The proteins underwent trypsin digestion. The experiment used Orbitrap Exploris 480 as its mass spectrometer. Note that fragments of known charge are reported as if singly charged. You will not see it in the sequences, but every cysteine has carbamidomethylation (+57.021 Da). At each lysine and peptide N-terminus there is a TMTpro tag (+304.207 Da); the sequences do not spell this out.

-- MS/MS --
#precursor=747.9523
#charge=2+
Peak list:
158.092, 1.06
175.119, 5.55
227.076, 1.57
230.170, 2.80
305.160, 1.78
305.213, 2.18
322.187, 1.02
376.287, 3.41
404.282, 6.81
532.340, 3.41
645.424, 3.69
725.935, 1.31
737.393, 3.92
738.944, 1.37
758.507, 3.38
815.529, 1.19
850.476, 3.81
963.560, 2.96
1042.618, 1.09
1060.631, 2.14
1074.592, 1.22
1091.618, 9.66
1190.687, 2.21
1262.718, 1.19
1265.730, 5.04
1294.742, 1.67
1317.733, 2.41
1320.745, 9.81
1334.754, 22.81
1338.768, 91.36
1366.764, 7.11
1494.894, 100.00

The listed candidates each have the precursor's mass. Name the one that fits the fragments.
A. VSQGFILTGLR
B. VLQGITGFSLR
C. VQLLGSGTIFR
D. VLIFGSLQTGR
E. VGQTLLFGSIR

Chosen: C (VQLLGSGTIFR). Compare the matched b and y ions: 3 for A, 6 for B, 12 for C, 3 for D and 3 for E.

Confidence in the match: 0.99
Peak assignments: 158.09 (y1-NH3) | 175.12 (y1) | 305.16 (y2-NH3) | 305.21 (tag ion) | 322.19 (y2) | 376.29 (a1) | 404.28 (b1) | 532.34 (b2) | 645.42 (b3) | 737.39 (y7) | 738.94 (parent-H2O++) | 758.51 (b4) | 815.53 (b5) | 850.48 (y8) | 963.56 (y9) | 1042.62 (b8-H2O) | 1060.63 (b8) | 1074.59 (y10-NH3) | 1091.62 (y10) | 1494.89 (parent)